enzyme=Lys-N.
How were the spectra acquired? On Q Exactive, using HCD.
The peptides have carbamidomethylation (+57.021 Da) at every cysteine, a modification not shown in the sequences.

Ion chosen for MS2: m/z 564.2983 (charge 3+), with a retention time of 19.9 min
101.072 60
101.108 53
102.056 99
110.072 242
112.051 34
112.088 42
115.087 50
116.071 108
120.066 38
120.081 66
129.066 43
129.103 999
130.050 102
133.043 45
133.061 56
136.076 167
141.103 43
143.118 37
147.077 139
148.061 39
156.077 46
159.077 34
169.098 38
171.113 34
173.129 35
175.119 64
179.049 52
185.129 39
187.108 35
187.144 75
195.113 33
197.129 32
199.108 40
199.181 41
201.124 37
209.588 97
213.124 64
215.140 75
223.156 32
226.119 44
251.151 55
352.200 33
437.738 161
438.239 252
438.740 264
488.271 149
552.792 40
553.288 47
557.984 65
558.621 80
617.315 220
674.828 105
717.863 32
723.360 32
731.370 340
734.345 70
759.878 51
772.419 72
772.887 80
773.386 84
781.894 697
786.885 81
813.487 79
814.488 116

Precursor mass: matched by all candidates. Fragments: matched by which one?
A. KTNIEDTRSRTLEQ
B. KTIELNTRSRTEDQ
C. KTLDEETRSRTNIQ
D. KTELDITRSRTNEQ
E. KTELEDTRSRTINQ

The peptide is KTLDEETRSRTNIQ (C).

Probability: 0.99
Peak assignments: y13++ at 781.894, y12++ at 731.370, y10++ at 617.315, y8++ at 488.271, y1 at 147.077, y11++ at 674.828, y1-NH3 at 130.050, Imm-E at 102.056, y13-NH3++ at 773.386, p-NH3+++ at 558.621, y13-H2O++ at 772.887, b2-NH3 at 213.124, Imm-Q at 101.072, a1 at 101.108, y1-H2O at 129.066, Imm-R-NH3 at 112.088, y9++ at 552.792